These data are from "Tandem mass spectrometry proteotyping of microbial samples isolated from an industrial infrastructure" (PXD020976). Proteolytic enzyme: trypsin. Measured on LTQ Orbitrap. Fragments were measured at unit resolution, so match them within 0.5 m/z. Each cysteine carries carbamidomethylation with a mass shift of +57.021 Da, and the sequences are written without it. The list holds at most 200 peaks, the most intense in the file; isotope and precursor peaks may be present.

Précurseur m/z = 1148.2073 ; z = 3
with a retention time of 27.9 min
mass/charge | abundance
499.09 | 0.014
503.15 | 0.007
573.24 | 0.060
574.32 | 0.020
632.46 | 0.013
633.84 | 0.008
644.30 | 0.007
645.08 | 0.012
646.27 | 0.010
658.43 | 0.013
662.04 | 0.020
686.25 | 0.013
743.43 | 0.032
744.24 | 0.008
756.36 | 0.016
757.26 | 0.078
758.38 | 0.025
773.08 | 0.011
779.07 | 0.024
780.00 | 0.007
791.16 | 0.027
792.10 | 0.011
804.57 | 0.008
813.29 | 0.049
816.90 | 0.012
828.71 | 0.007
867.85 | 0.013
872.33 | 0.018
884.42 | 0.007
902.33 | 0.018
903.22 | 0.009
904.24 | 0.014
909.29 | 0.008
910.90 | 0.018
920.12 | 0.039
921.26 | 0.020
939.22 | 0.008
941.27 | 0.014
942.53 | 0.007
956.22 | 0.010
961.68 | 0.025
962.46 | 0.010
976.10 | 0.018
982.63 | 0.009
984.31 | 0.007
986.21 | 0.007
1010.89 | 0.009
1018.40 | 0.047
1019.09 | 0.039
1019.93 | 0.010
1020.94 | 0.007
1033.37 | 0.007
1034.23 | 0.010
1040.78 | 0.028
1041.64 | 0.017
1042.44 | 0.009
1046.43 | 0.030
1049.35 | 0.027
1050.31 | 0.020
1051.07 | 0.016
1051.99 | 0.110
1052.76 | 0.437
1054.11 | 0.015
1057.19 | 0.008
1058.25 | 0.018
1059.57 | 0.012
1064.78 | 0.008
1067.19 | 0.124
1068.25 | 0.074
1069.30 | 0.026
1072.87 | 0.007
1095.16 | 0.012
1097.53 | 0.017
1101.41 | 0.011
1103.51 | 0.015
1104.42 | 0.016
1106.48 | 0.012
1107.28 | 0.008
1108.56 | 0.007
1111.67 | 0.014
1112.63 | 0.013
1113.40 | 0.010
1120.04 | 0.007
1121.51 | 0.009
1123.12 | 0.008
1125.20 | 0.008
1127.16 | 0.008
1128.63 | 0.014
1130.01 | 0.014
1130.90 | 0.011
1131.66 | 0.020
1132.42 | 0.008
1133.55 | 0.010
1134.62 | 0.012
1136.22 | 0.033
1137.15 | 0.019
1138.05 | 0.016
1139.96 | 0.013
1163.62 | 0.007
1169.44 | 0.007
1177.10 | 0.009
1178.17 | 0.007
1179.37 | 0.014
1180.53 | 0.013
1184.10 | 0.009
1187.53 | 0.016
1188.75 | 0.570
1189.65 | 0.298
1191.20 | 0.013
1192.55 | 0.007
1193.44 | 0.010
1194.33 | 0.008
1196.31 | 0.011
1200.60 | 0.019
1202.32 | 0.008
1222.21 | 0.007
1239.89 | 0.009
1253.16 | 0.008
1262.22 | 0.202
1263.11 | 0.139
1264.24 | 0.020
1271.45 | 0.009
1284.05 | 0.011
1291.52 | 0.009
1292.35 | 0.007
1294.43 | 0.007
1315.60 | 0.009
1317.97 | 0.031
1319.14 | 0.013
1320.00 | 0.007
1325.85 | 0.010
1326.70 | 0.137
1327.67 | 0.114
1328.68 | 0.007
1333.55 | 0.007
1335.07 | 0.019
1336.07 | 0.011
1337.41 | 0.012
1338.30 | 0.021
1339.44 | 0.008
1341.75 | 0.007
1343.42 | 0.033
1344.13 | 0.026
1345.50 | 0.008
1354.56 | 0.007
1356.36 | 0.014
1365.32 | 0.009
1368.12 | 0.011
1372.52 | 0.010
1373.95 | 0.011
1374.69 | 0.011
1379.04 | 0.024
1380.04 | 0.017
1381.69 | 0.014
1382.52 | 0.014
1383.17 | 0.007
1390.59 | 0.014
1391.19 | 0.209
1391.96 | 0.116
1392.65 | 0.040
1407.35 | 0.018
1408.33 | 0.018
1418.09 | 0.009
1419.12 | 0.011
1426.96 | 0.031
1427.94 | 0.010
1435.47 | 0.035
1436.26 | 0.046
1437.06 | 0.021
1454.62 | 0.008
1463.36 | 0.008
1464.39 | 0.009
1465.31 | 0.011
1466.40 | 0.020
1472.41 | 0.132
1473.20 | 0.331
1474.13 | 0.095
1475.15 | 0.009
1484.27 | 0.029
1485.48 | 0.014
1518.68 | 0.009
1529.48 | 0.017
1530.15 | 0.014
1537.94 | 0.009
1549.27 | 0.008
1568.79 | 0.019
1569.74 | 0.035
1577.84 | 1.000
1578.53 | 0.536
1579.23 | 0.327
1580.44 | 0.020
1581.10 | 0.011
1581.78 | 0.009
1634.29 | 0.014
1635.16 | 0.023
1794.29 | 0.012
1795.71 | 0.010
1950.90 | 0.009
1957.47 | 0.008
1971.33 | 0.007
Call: CQPIYEEFPGWNTSTFGLKEWDALPETAR [firm]
Mods: only the fixed ones
Elemental formula: C157H224N38O48S
Mass error: +0.7 ppm
Explained intensity: 41%
Bond coverage: 13 of 28
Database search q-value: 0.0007
Order not fixed by the main ion series: C1-Q2, P3-I4, P9-W11, T13-F16, G17-D22, E26-R29
What each peak is: 1577.84 is y27++ | 1188.75 is y21++ | 1391.19 is y24++ | 1262.22 is y22++ | 1326.70 is y23++ | 1472.41 is y25++ | 1067.19 is b8 | 1051.99 is y27+++ | 757.26 is y7 | 1068.25 is b8 iso1 | 573.24 is y5 | 1018.40 is y18++ | 920.12 is b7 | 1435.47 is b24++ | 1343.42 is b22++ | 743.43 is y13++ | 1484.27 is b25++ | 791.16 is b6 | 1049.35 is b8-H2O | 961.68 is y17++ | 758.38 is y7 iso1 | 1379.04 is b23++ | 574.32 is y5 iso1 | 921.26 is b7 iso1 | 1050.31 is b8-H2O iso1 | 792.10 is b6 iso1